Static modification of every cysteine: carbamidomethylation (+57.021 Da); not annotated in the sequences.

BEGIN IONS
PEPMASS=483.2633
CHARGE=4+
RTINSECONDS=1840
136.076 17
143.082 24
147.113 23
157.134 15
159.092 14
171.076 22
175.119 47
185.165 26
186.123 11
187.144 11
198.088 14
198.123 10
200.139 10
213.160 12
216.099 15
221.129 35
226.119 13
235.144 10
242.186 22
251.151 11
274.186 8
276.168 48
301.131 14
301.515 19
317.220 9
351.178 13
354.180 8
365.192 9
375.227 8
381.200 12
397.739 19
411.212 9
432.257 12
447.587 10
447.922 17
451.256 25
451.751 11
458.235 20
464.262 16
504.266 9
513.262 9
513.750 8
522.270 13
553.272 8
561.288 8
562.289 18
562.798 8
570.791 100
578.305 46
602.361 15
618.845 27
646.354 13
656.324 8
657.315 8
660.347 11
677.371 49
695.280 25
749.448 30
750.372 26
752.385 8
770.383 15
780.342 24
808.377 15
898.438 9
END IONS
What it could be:
1. VNHLNVLPQGAPERETR (secure, 99%)
PTMs: none
Theoretical neutral mass: 1929.0181 Da
Error: +3.1 ppm
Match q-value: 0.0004
Precursor neutral mass: 1929.024 Da
Peak annotations:
175.119	y1
186.123	a2
226.119	int GAP
276.168	y2
351.178	b3
354.180	int PQGA
365.192	int NHL
458.235	y8^2
464.262	b4
513.262	y9-H2O^2
513.750	y9-NH3^2
522.270	y9^2
570.791	y10^2
578.305	b5
660.347	b6-NH3
677.371	b6
770.383	y6-NH3
898.438	y8-NH3

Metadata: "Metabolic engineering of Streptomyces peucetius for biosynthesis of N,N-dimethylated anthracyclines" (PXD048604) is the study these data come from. Source organism: Streptomyces peucetius subsp. caesius. Protein digestion was performed with trypsin. Measured on Q Exactive HF (HCD).